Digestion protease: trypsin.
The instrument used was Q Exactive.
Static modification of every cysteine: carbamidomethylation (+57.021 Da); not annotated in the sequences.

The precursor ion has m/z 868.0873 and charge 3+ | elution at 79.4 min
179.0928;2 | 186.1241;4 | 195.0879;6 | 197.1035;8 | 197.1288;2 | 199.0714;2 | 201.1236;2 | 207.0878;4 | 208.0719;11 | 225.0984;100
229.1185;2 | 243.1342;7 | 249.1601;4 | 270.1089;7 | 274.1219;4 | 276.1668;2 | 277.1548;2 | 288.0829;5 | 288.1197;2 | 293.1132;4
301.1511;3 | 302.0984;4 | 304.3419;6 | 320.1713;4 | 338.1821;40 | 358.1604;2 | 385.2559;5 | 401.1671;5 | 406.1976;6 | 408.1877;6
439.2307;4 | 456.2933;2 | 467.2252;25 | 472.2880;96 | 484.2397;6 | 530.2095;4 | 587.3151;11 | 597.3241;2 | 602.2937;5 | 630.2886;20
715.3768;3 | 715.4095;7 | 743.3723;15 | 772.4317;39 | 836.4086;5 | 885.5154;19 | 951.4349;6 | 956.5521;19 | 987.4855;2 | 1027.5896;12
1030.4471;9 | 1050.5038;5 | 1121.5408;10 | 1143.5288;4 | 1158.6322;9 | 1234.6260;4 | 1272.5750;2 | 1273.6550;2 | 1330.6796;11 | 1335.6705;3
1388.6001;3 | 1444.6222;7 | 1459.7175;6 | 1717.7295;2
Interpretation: SHLEYIGDDLEGDMAAIGKDPVTR (99%)
Modifications: none
Calculated monoisotopic mass: 2601.2381 Da
Explained intensity: 84%
Backbone bonds with an ion: 18 of 23
Order taken from the database: S1-H2, G7-D9, P21-V22, T23-R24
Matched peaks:
179.0928;2 (unknown) | 186.1241;4 (int GK) | 195.0879;6 (unknown) | 197.1035;8 (a2) | 197.1288;2 (int PV) | 199.0714;2 (unknown) | 201.1236;2 (int VT) | 207.0878;4 (b2-H2O) | 208.0719;11 (unknown) | 225.0984;100 (b2)
229.1185;2 (int DL) | 243.1342;7 (int LE) | 249.1601;4 (int YI-CO) | 270.1089;7 (unknown) | 274.1219;4 (int MAA) | 276.1668;2 (y2) | 277.1548;2 (int YI) | 288.0829;5 (int GDD) | 288.1197;2 (unknown) | 293.1132;4 (int EY)
301.1511;3 (int GKD) | 302.0984;4 (int EGD) | 304.3419;6 (unknown) | 320.1713;4 (b3-H2O) | 338.1821;40 (b3) | 358.1604;2 (int DLE) | 385.2559;5 (unknown) | 401.1671;5 (int IGDD) | 406.1976;6 (int LEY) | 408.1877;6 (unknown)
439.2307;4 (a4) | 456.2933;2 (unknown) | 467.2252;25 (b4) | 472.2880;96 (y4) | 484.2397;6 (unknown) | 530.2095;4 (unknown) | 587.3151;11 (y5) | 597.3241;2 (unknown) | 602.2937;5 (a5) | 630.2886;20 (b5)
715.3768;3 (a6) | 715.4095;7 (y6) | 743.3723;15 (b6) | 772.4317;39 (y7) | 836.4086;5 (unknown) | 885.5154;19 (y8) | 951.4349;6 (unknown) | 956.5521;19 (y9) | 987.4855;2 (unknown) | 1027.5896;12 (y10)
1030.4471;9 (b9) | 1050.5038;5 (unknown) | 1121.5408;10 (unknown) | 1143.5288;4 (b10) | 1158.6322;9 (y11) | 1234.6260;4 (unknown) | 1272.5750;2 (b11) | 1273.6550;2 (y12) | 1330.6796;11 (y13) | 1335.6705;3 (unknown)
1388.6001;3 (unknown) | 1444.6222;7 (b13) | 1459.7175;6 (y14) | 1717.7295;2 (b16)